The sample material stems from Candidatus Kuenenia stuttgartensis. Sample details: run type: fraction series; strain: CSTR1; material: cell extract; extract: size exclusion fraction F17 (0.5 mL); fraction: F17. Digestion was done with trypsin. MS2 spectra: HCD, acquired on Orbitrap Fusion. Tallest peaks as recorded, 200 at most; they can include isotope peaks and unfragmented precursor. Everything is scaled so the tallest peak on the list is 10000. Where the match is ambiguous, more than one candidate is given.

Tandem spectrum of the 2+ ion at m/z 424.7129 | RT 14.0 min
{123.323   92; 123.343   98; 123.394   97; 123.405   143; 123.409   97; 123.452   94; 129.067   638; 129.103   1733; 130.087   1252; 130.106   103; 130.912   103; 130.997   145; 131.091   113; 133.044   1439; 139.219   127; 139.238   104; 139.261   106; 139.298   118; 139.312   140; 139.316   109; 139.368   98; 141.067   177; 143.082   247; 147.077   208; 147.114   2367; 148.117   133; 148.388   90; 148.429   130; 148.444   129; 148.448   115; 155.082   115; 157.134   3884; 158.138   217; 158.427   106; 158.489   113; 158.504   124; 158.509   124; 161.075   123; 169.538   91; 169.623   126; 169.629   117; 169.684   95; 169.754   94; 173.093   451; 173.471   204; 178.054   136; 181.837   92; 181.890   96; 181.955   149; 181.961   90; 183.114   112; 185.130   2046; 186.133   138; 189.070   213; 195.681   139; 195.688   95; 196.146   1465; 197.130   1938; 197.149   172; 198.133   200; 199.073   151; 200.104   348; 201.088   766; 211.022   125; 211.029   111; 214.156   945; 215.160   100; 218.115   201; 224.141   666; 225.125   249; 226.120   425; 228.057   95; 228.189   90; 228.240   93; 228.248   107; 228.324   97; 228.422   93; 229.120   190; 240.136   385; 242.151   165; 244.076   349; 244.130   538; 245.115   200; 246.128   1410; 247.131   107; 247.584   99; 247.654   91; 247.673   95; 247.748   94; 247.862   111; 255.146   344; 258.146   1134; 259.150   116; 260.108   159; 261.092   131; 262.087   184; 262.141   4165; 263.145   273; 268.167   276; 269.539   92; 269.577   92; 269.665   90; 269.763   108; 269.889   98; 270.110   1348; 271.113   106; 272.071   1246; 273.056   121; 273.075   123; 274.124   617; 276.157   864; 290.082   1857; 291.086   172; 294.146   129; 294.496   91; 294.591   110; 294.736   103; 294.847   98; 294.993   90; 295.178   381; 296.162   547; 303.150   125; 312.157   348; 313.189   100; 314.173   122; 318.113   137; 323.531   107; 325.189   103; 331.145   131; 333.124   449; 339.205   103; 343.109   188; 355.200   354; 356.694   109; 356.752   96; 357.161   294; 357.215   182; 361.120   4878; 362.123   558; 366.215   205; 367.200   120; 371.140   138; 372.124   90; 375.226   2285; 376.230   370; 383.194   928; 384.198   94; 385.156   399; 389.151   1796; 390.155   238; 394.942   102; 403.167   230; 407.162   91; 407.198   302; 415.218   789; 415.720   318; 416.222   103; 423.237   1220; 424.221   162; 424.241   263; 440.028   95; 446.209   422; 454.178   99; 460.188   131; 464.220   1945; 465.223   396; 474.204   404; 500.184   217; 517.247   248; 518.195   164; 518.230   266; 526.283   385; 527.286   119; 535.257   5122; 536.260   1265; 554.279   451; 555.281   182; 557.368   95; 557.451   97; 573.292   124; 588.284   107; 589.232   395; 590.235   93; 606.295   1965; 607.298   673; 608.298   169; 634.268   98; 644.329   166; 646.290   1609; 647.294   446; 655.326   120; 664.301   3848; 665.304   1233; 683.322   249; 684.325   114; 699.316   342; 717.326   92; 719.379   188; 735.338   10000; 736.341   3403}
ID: IAEC(+57.02)IDK [99%]
Chemical formula: C35H61N9O13S | Explained intensity: 64% | Bonds covered: 6 of 6 | Neutral mass: 847.411 Da | Order taken from the database: none
Peak identities: 735.338: y6 | 535.257: y4 | 361.120: int. AEC(+57.02) | 262.141: y2 | 157.134: a2 | 664.301: y5 | 736.341: y6+i | 147.114: y1 | 375.226: y3 | 185.130: b2 | 290.082: int. EC(+57.02) | 389.151: int. C(+57.02)ID | 129.103: y1-H2O | 646.290: y5-H2O | 133.044: C(cam) immonium | 246.128: int. C(+57.02)I-CO | 536.260: y4+i | 130.087: y1-NH3 | 272.071: int. EC(+57.02)-H2O | 665.304: y5+i | 201.088: int. AE | 274.124: int. C(+57.02)I | 362.123: int. AEC(+57.02)+i | 296.162: b3-H2O | 244.130: y2-H2O | 173.093: int. AE-CO | 647.294: y5-H2O+i | 446.209: a4 | 474.204: b4 | 385.156: int. EC(+57.02)I-H2O | 376.230: y3+i | 263.145: y2+i | 518.230: y4-NH3 | 517.247: y4-H2O | 390.155: int. C(+57.02)ID+i | 403.167: int. EC(+57.02)I | 158.138: a2+i | 245.115: y2-NH3 | 229.120: int. ID | 343.109: int. AEC(+57.02)-H2O | 262.087: int. EC(+57.02)-CO | 357.215: y3-H2O | 291.086: int. EC(+57.02)+i | 518.195: int. EC(+57.02)ID | 186.133: b2+i | 148.117: y1+i | 273.075: int. EC(+57.02)-H2O+i | 314.173: b3 | 247.131: int. C(+57.02)I-CO+i | 130.106: y1-H2O+i | 717.326: y6-H2O
Likely interfering peptide: QLAAGMEK (2+), giving 242.151: b2 | 276.157: y2 | 313.189: b3 | 407.198: y3 | 464.220: y4 | 606.295: y6 | 719.379: y7